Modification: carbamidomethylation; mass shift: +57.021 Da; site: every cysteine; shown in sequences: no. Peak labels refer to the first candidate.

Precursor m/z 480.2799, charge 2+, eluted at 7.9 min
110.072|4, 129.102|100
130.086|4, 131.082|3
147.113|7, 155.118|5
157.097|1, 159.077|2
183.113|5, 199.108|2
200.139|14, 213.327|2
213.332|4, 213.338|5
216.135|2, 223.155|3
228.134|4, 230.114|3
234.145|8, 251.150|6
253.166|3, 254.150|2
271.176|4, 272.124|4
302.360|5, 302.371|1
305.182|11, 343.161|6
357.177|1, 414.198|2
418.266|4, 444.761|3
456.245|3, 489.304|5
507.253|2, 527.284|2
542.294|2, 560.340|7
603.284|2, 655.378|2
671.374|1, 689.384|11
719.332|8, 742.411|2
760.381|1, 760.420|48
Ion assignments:
147.113  y_1
234.145  y_2
305.182  y_3
418.266  y_4
489.304  y_5
560.340  y_6
689.384  y_7
760.420  y_8
444.761  y_9²⁺
200.139  b_2
271.176  b_3
542.294  b_6
655.378  b_7
129.102  y_1-H2O
130.086  y_1-NH3
216.135  y_2-H2O
671.374  y_7-H2O
742.411  y_8-H2O
183.113  b_2-NH3
253.166  b_3-H2O
254.150  b_3-NH3
131.082  internal AS-CO
159.077  internal AS
272.124  internal AEA
343.161  internal AEAA
Rank 1: AKAEAAIASK (prob. 0.99)
Chemical formula: C41H74N12O14 | Theoretical neutral mass: 958.5447 Da | Mass error: +0.5 ppm | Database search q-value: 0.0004 | Source protein: ATP synthase epsilon chain (atpC, Q5ZRA2) | Organism: Legionella pneumophila

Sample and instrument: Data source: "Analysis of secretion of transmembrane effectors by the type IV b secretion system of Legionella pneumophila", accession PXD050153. The sample derives from Legionella pneumophila. Digestion enzyme: trypsin. Spectra were recorded on Q Exactive using HCD fragmentation.